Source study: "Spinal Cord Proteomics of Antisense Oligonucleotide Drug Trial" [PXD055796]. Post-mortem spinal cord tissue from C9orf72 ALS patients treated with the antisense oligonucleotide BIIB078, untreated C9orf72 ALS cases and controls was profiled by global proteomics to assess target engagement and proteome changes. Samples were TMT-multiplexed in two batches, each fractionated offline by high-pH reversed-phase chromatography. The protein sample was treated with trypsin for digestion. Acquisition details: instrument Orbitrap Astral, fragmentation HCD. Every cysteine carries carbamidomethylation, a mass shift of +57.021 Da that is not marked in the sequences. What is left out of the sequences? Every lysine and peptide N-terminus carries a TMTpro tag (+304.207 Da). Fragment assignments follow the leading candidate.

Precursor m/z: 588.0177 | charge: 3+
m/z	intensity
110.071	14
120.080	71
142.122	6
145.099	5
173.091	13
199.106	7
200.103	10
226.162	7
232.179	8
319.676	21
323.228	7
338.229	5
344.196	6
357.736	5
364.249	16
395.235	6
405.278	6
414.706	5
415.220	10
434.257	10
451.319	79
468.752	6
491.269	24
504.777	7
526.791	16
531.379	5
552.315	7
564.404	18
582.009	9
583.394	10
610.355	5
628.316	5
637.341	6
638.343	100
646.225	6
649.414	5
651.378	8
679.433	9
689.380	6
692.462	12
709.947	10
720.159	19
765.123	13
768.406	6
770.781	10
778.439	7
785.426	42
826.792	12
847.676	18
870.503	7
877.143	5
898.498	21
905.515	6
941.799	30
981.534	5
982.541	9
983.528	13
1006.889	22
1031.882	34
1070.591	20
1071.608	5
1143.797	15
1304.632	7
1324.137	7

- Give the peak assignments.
  451.319: y1 +K; 226.162: y1 2+; 564.404: y2 +L; 692.462: y3 +Q; 434.257: b1 +E; 491.269: b2 +G; 638.343: b3 +F; 785.426: b4 +F; 898.498: b5 +L; 1070.591: b7 +TA; 981.534: b6-H2O; 610.355: a3; 870.503: a5; 582.009: p-H2O 3+; 173.091: int(TA); 200.103: int(AQ); 120.080: imm F

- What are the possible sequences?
  EGFFLTAQLK
Probability correct: 99%
Other contenders: -

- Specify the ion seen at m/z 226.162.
  Ion: y1 2+. m/z: 226.162. Corresponds to the last residue (K), charge 2+.

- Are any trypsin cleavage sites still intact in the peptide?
  No missed cleavages.